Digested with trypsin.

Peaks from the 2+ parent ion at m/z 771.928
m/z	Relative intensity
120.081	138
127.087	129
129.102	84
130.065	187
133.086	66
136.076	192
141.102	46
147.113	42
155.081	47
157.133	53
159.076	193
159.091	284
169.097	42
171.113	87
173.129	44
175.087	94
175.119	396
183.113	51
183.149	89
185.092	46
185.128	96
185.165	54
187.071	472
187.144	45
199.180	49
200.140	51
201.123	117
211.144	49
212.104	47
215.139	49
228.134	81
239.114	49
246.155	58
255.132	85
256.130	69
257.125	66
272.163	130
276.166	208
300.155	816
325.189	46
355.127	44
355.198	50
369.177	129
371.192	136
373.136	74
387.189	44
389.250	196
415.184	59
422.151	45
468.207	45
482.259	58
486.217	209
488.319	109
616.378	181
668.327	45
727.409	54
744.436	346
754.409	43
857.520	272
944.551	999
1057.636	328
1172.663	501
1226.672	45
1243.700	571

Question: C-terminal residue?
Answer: R, that is, arginine.

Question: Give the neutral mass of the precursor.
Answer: 1541.841 Da, where the mass equals 2 times (m/z − 1.00728).

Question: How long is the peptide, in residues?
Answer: 14 residues.

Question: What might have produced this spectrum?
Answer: DAIADISLQQVLTR
Posterior probability: 0.99
Also possible: none in contention

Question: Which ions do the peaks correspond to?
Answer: 944.551 -> y8, 300.155 -> b3, 1243.700 -> y11, 1172.663 -> y10, 187.071 -> b2, 175.119 -> y1, 744.436 -> y6, 1057.636 -> y9, 857.520 -> y7, 486.217 -> b5, 276.166 -> y2, 389.250 -> y3, 159.076 -> a2, 616.378 -> y5, 371.192 -> b4, 272.163 -> a3, 201.123 -> IS internal, 488.319 -> y4, 185.128 -> AI internal, 228.134 -> QV internal, 257.125 -> QQ internal, 727.409 -> y6-17, 157.133 -> AI-28 internal, 183.113 -> IS-18 internal, 200.140 -> QV-28 internal, 215.139 -> LT internal, 1226.672 -> y11-17, 187.144 -> LT-28 internal, 668.327 -> b7-18, 468.207 -> b5-18, 387.189 -> ADIS internal, 173.129 -> IS-28 internal

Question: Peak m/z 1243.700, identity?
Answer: The ion y11 accounts for m/z 1243.700: the last 11 residues (ADISLQQVLTR), charge 1+.

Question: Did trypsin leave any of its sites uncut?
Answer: Count: 0.

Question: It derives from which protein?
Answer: Isocitrate dehydrogenase [NADP] (PTSG_00673, F2TX56, Salpingoeca rosetta), residues 339 to 352.

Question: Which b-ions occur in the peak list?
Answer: b2, b3, b4 and b5.